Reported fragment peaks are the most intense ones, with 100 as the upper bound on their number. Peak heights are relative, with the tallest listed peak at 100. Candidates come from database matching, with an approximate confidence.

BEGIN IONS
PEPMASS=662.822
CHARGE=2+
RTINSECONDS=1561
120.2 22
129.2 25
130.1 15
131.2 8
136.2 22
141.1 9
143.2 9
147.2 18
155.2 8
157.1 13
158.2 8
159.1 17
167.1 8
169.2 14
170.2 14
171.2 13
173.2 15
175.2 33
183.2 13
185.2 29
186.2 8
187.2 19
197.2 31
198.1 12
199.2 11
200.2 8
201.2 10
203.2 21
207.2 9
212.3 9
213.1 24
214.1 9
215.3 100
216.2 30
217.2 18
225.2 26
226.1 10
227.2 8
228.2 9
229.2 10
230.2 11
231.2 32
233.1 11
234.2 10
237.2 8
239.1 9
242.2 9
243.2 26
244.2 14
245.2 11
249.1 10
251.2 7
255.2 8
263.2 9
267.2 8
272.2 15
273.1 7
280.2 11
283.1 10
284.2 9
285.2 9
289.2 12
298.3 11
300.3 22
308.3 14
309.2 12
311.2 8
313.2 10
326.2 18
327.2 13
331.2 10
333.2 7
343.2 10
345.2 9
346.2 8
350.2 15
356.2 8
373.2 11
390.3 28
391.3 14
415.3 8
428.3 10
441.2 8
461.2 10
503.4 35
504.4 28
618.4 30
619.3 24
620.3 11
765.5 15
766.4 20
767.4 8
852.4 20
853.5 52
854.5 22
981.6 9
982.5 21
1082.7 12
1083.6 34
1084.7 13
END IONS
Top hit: ELTESFDITNR
Posterior probability: 0.99
PTMs: none; Elemental formula: C56H89N15O22; Monoisotopic mass: 1323.6307 Da; Matched intensity: 26%; Bonds covered: 9 of 10; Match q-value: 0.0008; From protein: Secapin-3 (H9KB88); Location: 80-90; Protein's organism: Apis mellifera; Residues whose order the peaks leave open: E1-L2
Explained peaks: 175.2 (y1 +R), 289.2 (y2 +N), 390.3 (y3 +T), 503.4 (y4 +I), 618.4 (y5 +D), 765.5 (y6 +F), 852.4 (y7 +S), 981.6 (y8 +E), 1082.7 (y9 +T), 243.2 (b2 +EL), 157.1 (y1-H2O), 272.2 (y2-NH3), 225.2 (b2-H2O), 326.2 (b3-H2O), 215.3 (a2), 120.2 (imm F)

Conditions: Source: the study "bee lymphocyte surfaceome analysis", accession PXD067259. Material from Apis mellifera was analysed. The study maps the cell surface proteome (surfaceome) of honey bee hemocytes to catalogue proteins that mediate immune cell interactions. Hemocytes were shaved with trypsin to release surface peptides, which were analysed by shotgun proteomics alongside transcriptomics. The sample: material: hemocytes; extract: cell-surface tryptic shaving peptides. Digestion enzyme: trypsin. Fragmentation by HCD; spectra measured on Orbitrap Exploris 240. Fragment tolerance: 0.5 m/z.